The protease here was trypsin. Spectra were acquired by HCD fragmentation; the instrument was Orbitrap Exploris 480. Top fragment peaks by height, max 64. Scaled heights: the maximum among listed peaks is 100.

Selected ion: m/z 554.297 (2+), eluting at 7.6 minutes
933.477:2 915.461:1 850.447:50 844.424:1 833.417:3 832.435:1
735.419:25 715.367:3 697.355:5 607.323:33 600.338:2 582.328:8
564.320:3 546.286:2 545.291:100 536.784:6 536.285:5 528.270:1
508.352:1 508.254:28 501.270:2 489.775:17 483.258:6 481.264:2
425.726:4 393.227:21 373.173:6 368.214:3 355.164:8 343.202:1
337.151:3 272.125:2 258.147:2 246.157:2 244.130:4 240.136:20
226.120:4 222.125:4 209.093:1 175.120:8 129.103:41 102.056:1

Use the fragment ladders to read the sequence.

At charge 2+, a precursor m/z of 554.297 gives a neutral mass of 1106.579 Da.

y ladder as read from the C-terminus, with water plus a proton (19.018) as the base:
y1 175.120: +156.102 = R
y2 246.157: +71.037 = A
y3 393.227: +147.070 = F
y4 508.254: +115.027 = D
y5 607.323: +99.069 = V
y6 735.419: +128.096 = K
y7 850.447: +115.028 = D
From: last y ion; to: whole peptide (MH+); difference: 257.14 = perhaps E + K, or R + T (order unknown)

b ladder as read from the N-terminus, with a proton (1.007) as the base:
b2 258.147: +257.140 = perhaps E + K, or R + T (order unknown)
b3 373.173: +115.026 = D
b4 501.270: +128.097 = K
b5 600.338: +99.068 = V
b6 715.367: +115.029 = D
b8 933.477: +218.110 = perhaps A + F (order unknown)
Between the last b ion and the whole peptide (MH+ - H2O): 156.10 = R

Reading, N- to C-terminus: <gap 257.140>DKVDFAR (unresolved stretches are given as masses).

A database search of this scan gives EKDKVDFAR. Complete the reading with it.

The gap of 257.140 is EK, calculated 257.138.
The peptide's calculated mass is 1106.572 Da.

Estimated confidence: near certain, 99%
Assigned peaks:
| m/z | ion |
|---|---|
| 102.06 | a1 |
| 175.12 | y1 |
| 240.14 | b2-H2O |
| 244.13 | internal KD |
| 246.16 | y2 |
| 258.15 | b2 |
| 343.20 | internal DKV |
| 355.16 | b3-H2O |
| 368.21 | y6^2+ |
| 373.17 | b3 |
| 393.23 | y3 |
| 425.73 | y7^2+ |
| 481.26 | y8-NH3^2+ |
| 483.26 | b4-H2O |
| 489.78 | y8^2+ |
| 501.27 | b4 |
| 508.25 | y4 |
| 545.29 | parent-H2O^2+ |
| 582.33 | b5-H2O |
| 600.34 | b5 |
| 607.32 | y5 |
| 697.36 | b6-H2O |
| 715.37 | b6 |
| 735.42 | y6 |
| 832.44 | y7-H2O |
| 833.42 | y7-NH3 |
| 844.42 | b7-H2O |
| 850.45 | y7 |
| 915.46 | b8-H2O |
| 933.48 | b8 |